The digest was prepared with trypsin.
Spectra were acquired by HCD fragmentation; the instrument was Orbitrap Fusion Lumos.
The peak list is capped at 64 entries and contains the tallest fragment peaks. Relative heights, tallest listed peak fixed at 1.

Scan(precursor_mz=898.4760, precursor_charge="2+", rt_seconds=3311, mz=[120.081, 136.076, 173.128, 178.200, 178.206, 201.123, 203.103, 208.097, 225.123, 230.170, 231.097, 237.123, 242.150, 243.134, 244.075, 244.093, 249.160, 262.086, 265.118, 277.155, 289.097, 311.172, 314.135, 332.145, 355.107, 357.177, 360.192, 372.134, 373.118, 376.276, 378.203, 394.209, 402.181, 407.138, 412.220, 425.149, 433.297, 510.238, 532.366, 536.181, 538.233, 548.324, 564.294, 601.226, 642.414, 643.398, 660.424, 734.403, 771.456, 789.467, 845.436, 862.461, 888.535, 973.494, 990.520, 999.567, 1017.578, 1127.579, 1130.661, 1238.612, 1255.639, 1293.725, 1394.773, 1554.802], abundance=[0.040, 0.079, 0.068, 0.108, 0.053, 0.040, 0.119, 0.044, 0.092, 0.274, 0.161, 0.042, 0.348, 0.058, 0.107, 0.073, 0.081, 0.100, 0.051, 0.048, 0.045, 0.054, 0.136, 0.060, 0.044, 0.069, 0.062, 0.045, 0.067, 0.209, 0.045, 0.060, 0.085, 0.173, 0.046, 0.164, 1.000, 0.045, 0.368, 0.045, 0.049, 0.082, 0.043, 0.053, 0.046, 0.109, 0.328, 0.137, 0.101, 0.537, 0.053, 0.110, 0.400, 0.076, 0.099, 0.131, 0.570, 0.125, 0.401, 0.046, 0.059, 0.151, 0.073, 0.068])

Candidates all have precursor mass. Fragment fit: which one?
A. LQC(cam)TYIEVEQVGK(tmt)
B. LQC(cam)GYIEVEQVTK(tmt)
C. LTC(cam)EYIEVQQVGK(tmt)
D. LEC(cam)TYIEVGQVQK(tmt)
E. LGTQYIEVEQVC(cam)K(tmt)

A, which is LQC(cam)TYIEVEQVGK(tmt). b and y ions matched to peaks: 13 for A, 5 for B, 4 for C, 2 for D and 1 for E.

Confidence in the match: very high, 99%
Identified fragments: y1+ 376.276 | y2+ 433.297 | y3+ 532.366 | y4+ 660.424 | y5+ 789.467 | y6+ 888.535 | y7+ 1017.578 | y8+ 1130.661 | y9+ 1293.725 | y10+ 1394.773 | y11+ 1554.802 | b2+ 242.150 | b3+ 402.181 | y4-H2O+ 642.414 | y4-NH3+ 643.398 | y5-H2O+ 771.456 | y7-H2O+ 999.567 | b2-NH3+ 225.123 | TY-CO internal 237.123 | IE internal 243.134 | C(cam)T-H2O internal 244.075 | YI-CO internal 249.160 | C(cam)T internal 262.086 | TY internal 265.118 | YI internal 277.155 | QC(cam) internal 289.097 | VEQ internal 357.177 | TYI-H2O internal 360.192 | TYI internal 378.203 | C(cam)TY-H2O internal 407.138 | C(cam)TY internal 425.149 | C(cam)TYI internal 538.233 | imm(Y) 136.076 | whole tag 230.170